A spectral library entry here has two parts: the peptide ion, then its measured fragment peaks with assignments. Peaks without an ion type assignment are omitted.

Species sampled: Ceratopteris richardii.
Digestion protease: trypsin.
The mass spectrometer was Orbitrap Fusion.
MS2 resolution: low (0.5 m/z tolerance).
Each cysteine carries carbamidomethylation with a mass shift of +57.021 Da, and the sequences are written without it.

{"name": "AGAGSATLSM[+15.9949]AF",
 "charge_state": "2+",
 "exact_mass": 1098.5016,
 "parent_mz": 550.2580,
 "mass_to_charge": [166.06, 237.12, 397.11, 415.10, 471.11, 472.11, 488.28, 541.32, 584.36, 611.35, 612.44, 629.28, 685.39, 716.38, 756.38, 863.34, 864.29, 900.41, 934.42, 935.53],
 "ab": [14, 31, 8, 9, 56, 16, 13, 100, 40, 25, 9, 32, 15, 20, 12, 65, 14, 9, 95, 35],
 "ion": ["y_1", "y_2", "b_6-H2O", "b_6", "y_4", "y_4 13C", "a_7", "p-H2O++", "y_5", "b_8-H2O", "b_8-H2O 13C", "b_8", "y_6", "b_9", "y_7", "b_10", "b_10 13C", "y_9", "b_11", "b_11 13C"]}
How sure: confident